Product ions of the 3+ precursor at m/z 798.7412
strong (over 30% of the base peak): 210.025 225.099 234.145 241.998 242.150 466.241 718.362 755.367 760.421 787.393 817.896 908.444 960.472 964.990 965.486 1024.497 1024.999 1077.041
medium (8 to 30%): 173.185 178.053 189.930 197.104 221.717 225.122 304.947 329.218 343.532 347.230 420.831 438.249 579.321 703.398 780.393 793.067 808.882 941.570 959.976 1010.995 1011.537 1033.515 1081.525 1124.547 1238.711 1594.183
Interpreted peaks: y2 +SK (234.145) | y3 +I (347.230) | y7 (760.421) | y16^2 (908.444) | y17^2 +I (964.990) | y18^2 +H (1033.515) | y19^2 +S (1077.041) | y19^3 (718.362) | b2 +LQ (242.150) | b4 +SH (466.241) | b5 +I (579.321) | b14^2 (817.896) | b17^2 +IGN (959.976) | b18^2 +E (1024.497) | b20^2 +IS (1124.547) | y3-H2O (329.218) | y18-NH3^2 (1024.999) | b2-NH3 (225.122) | b14-H2O^2 (808.882) | a4 (438.249) | p-NH3^3 (793.067) | int. SH-CO (197.104) | int. SH (225.099) | b17^2 M+1 (960.472) | y17^2 M+1 (965.486)
Sequence: LQSHIENLQNRGEDIGNEISK
Probability correct: 90%
Modifications: none
Chemical formula: C99H164N32O37
Precursor error: +3.4 ppm
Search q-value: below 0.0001
Neutral mass: 2393.202 Da

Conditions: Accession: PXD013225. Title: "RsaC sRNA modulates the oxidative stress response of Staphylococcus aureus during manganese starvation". organism=Staphylococcus aureus. The proteins had been digested by trypsin.